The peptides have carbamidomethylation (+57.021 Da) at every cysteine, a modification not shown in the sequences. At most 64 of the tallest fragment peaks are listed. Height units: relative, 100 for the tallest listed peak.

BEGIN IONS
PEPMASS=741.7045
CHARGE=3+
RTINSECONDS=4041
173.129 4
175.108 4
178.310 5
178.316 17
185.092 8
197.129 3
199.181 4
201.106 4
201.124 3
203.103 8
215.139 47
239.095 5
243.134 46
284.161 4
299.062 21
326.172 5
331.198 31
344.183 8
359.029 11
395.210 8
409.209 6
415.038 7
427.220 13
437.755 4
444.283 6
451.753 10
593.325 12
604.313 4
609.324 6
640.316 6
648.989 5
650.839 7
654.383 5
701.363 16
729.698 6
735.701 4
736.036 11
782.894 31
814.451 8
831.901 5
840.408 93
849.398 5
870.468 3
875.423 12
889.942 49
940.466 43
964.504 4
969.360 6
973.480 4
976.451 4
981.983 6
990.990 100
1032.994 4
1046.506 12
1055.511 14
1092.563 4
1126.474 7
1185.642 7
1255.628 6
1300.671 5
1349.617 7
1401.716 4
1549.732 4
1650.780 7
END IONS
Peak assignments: y3 at 331.20; y4 at 444.28; y5 at 604.31; y7 at 814.45; y10 at 1185.64; y10++ at 593.33; y11 at 1300.67; y11++ at 650.84; y12 at 1401.72; y12++ at 701.36; y13++ at 782.89; y14++ at 840.41; y15++ at 889.94; y16++ at 940.47; y17++ at 990.99; y18++ at 1055.51; b2 at 243.13; b3 at 344.18; y14-NH3++ at 831.90; y17-H2O++ at 981.98; y18-H2O++ at 1046.51; b3-H2O at 326.17; b4-H2O at 427.22; a2 at 215.14; prec-H2O+++ at 735.70; prec-NH3+++ at 736.04; TV-CO internal at 173.13; TT-CO internal at 175.11; PS internal at 185.09; TV internal at 201.12; TT internal at 203.10
Interpretation: LETTVN(+0.98)YTDSQRPICLPSK (prob. 99%)
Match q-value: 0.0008; Protein match: Coagulation factor XI (F11, P03951); Location: 486-504; Measured neutral mass: 2222.092 Da

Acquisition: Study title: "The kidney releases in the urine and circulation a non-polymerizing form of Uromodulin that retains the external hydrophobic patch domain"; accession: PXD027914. Taxonomy: Homo sapiens. Experimental condition: method: Orbitrap Fusion Lumos, trypsin digest, EThcD. Peptides were generated by digestion with trypsin. The fragmentation method was HCD.